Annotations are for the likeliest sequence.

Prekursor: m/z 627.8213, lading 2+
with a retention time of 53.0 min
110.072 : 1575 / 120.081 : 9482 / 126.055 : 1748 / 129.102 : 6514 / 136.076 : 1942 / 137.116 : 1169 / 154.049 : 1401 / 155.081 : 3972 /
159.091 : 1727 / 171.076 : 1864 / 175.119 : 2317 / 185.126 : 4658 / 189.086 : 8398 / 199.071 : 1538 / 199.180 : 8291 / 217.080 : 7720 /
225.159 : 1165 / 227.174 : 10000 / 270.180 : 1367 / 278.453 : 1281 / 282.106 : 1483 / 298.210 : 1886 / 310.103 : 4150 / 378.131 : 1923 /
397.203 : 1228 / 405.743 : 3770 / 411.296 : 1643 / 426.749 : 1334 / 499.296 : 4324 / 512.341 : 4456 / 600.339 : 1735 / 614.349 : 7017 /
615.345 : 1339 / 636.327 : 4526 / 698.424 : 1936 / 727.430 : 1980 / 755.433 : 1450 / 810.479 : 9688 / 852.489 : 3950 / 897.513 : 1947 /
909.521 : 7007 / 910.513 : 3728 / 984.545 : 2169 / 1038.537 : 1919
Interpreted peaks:
mz,ion
159.091,Imm-W
185.126,y1
189.086,a2
199.071,b2-H2O
217.080,b2
298.210,y2
411.296,y3
426.749,y7^2+
512.341,y4
698.424,y5
755.433,y6
852.489,y7
909.521,y8
Sequence: SEEGPGWTILR(+10.01)
ID confidence: confident, 99%
Chemical formula: C49[13C]6H85N11[15N]4O18; Share of listed intensity explained: 31%; From protein: RRP15-like protein (RRP15, Q9Y3B9); Organism: Homo sapiens; Measured neutral mass: 1253.628 Da

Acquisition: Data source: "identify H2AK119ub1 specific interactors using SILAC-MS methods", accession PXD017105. This one is from Homo sapiens. The sample: strain: HEK293T; material: nuclear extract pull-down; extract: mononucleosome pull-down, in-gel digest; bait: H2AK119ub1 mononucleosome and unmodified H2A mononucleosome mixed. Digestion of the proteins employed trypsin. How were the spectra acquired? On Q Exactive, using HCD.